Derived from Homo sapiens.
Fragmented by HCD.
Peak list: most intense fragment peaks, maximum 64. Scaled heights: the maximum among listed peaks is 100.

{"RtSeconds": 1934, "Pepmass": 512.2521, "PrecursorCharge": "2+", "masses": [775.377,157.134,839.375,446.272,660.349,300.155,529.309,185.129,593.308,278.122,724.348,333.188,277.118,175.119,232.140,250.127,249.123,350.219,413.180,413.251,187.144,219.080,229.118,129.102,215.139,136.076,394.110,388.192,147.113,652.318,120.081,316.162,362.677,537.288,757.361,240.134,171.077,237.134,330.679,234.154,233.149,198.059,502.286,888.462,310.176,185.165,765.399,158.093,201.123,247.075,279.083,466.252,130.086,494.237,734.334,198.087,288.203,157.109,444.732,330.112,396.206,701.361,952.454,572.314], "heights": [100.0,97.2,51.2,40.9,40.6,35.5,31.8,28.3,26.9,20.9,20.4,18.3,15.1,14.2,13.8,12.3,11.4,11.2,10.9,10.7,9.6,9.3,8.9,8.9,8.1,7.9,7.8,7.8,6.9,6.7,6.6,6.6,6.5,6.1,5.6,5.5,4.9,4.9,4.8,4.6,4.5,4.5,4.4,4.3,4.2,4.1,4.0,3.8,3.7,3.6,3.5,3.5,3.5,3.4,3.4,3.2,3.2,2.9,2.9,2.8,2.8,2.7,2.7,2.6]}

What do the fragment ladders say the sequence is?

With m/z 512.2521 and charge 2+, the precursor has a neutral mass of 1022.490 Da.

Series: y; read from: C-terminus; start: water plus a proton (19.018):
y1 175.119: +156.101 = R
y2 232.140: +57.021 = G
y3 333.188: +101.048 = T
y4 446.272: +113.084 = L/I
y5 593.308: +147.036 = M(+15.99)
y6 724.348: +131.040 = M
y7 839.375: +115.027 = D
y8 952.454: +113.079 = L/I
Last y ion to MH+: 71.04 = A

b ladder from the N-terminus, baseline proton = 1.007:
b2 185.129: +184.122 = a gap consistent with A + L/I
b3 300.155: +115.026 = D

For the matched peptide, ALDMM(+15.99)LTGR, the calculated mass is 1022.489 Da. Note that the steps do not separate L from I.

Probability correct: 0.99
Peak labels: 775.377 y7-CH4SO+, 157.134 a2+, 839.375 y7+, 446.272 y4+, 660.349 y6-CH4SO+, 300.155 b3+, 529.309 y5-CH4SO+, 185.129 b2+, 593.308 y5+, 724.348 y6+, 333.188 y3+, 175.119 y1+, 232.140 y2+, 187.144 internal-LT-CO, 219.080 internal-DM-CO, 229.118 internal-LD, 215.139 internal-LT, 394.110 internal-DMM(+15.99), 316.162 y3-NH3+, 362.677 y6++, 330.679 y6-CH4SO++, 888.462 y8-CH4SO+, 158.093 y1-NH3+, 201.123 internal-LD-CO, 247.075 internal-DM, 279.083 internal-MM(+15.99), 157.109 y1-H2O+, 952.454 y8+